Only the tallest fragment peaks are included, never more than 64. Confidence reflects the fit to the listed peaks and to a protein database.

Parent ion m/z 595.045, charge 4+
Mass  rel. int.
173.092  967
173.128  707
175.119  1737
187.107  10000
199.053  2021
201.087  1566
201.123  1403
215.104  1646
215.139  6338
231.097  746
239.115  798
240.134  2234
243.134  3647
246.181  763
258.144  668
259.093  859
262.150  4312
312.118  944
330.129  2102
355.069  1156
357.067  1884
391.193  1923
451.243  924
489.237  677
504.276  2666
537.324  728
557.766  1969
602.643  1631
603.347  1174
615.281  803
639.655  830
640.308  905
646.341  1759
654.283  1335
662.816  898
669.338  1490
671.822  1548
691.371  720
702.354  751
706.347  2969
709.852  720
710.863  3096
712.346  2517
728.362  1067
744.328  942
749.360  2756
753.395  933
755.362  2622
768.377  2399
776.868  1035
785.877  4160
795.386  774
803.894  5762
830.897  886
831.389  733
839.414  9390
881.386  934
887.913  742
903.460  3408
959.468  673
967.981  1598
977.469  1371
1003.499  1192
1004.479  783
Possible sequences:
- LEEAEKAADESERGMKVIESR	0.99
PTMs: none; Elemental formula: C97H165N29O38S; Cleavages seen: 15 of 20; From protein: Tropomyosin alpha-1 chain (TPM1, P09493); Species: Homo sapiens
Peak labels: 839.41 y15++ | 215.14 a2 | 803.89 y14++ | 262.15 y2 | 243.13 b2 | 903.46 y16++ | 710.86 y12++ | 504.28 y4 | 755.36 y20+++ | 712.35 y19+++ | 768.38 y13++ | 240.13 internal EK-H2O | 330.13 internal EEA | 391.19 y3 | 646.34 y11++ | 175.12 y1 | 602.64 y16+++ | 967.98 y17++ | 201.09 internal EA | 669.34 y18+++ | 1003.50 y18++ | 603.35 y5 | 173.09 internal EA-CO | 312.12 internal EEA-H2O | 830.90 y15-NH3++ | 259.09 internal EE | 795.39 y14-NH3++ | 702.35 y12-NH3++ | 231.10 internal EE-CO | 887.91 b16++ | 959.47 y17-NH3++ | 258.14 internal EK

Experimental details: In terms of species, the sample is from Homo sapiens. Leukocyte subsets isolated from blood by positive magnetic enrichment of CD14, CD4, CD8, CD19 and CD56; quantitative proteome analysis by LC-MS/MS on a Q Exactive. Conditions of this sample: clinical group: rheumatoid arthritis; material: CD14+ monocytes; method: LC-MS/MS Q Exactive. The digest was prepared with trypsin. Precursor fragmentation: HCD.